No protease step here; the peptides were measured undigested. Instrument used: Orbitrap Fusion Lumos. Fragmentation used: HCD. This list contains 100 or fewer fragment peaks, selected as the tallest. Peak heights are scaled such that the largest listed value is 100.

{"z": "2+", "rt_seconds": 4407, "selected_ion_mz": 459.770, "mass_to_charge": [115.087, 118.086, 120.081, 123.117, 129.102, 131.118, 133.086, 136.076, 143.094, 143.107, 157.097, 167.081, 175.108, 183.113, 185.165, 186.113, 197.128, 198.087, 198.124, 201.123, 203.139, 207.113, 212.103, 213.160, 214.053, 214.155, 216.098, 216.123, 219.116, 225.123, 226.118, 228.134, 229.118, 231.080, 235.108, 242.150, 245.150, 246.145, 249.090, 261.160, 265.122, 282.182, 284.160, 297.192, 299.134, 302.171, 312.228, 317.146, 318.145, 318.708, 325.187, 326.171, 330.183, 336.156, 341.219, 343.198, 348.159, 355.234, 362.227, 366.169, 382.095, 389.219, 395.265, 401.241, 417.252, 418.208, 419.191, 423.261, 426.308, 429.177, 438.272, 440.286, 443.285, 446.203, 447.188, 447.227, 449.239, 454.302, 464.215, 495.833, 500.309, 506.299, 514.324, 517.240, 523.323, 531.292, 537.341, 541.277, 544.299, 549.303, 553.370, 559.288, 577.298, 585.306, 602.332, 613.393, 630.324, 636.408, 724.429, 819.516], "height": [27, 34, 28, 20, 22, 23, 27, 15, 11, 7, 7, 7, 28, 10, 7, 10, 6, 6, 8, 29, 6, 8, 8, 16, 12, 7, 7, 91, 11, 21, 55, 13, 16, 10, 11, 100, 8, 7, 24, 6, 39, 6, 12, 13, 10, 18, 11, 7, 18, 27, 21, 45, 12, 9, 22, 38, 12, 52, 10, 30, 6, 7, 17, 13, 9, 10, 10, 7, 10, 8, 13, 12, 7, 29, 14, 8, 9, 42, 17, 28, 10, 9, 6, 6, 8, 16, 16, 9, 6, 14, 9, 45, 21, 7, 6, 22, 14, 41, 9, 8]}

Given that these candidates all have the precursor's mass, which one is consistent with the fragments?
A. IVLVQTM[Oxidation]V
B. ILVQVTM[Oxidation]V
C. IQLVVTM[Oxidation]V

Option C: IQLVVTM[Oxidation]V. Matches among the b and y ions: 5 for A, 5 for B and 7 for C.

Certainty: firm, 99%
Peak identities: {"118.086": "y1 +V", "265.122": "y2 +M[Oxidation]", "366.169": "y3 +T", "242.150": "b2 +IQ", "355.234": "b3 +L", "454.302": "b4 +V", "553.370": "b5 +V", "201.123": "y2-CH4SO", "302.171": "y3-CH4SO", "348.159": "y3-H2O", "401.241": "y4-CH4SO", "447.227": "y4-H2O", "500.309": "y5-CH4SO", "613.393": "y6-CH4SO", "225.123": "b2-NH3", "636.408": "b6-H2O", "214.155": "a2", "426.308": "a4", "312.228": "internal-LVV", "341.219": "internal-QLV", "440.286": "internal-QLVV"}